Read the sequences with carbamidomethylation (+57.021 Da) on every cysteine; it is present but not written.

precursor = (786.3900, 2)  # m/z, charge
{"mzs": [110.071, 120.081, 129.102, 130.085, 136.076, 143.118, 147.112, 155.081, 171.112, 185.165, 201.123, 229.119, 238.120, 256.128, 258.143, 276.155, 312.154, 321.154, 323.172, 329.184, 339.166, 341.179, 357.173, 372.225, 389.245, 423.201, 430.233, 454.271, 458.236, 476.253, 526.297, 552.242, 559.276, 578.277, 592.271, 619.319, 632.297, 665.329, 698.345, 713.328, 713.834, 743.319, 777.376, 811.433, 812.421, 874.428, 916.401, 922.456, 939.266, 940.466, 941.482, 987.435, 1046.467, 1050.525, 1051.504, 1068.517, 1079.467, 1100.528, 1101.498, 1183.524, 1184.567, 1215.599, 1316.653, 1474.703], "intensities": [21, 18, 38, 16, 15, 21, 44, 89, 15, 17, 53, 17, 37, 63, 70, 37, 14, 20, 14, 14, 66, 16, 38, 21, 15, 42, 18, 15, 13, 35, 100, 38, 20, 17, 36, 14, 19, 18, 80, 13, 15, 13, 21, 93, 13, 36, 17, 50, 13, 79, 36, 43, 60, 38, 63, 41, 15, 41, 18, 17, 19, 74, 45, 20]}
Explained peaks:
imm H 110.071
imm F 120.081
y1-H2O 129.102
y1-NH3 130.085
internal LG-CO 143.118
y1 147.112
b2 155.081
internal LG 171.112
b3-H2O 238.120
b3 256.128
y2-H2O 258.143
y2 276.155
b4-H2O 339.166
b4 357.173
y3 389.245
y4 526.297
b11^2 592.271
b6 632.297
y6 698.345
b13^2 713.328
b13^2 iso1 713.834
p-H2O^2 777.376
y7 811.433
b8 874.428
y8-H2O 922.456
y8 940.466
b10 1046.467
y9-H2O 1050.525
y9-NH3 1051.504
y9 1068.517
b11 1183.524
y10 1215.599
y11 1316.653
y13 1474.703
Call: PGTTFQELGDHIEK
Confidence in the match: 99%
Modifications: none
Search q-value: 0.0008
Protein: Methionine aminopeptidase 1 (MAP1, Q01662)
Residues: 265-278
Taxon: Saccharomyces cerevisiae
Measured neutral mass: 1570.765 Da
Residues the ladder does not order: G9-D10

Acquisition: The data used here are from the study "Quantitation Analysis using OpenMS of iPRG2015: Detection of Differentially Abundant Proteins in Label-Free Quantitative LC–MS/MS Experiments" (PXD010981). The sample is from Saccharomyces cerevisiae. Yeast tryptic digest (200 ng) spiked with six protein digests; reduced, iodoacetamide-alkylated, trypsin digested; 110 min C18 nanoLC gradient on Easy-nLC 1000; Q Exactive DDA top-10 HCD, profile mode. Conditions of this sample: strain: S288c (ATCC 204508); material: tryptic digest of whole cells with spiked-in protein digests; spike-in mixture: sample 1. The peptides come from proteins digested with trypsin. The spectra come from Q Exactive, and fragmentation was by HCD.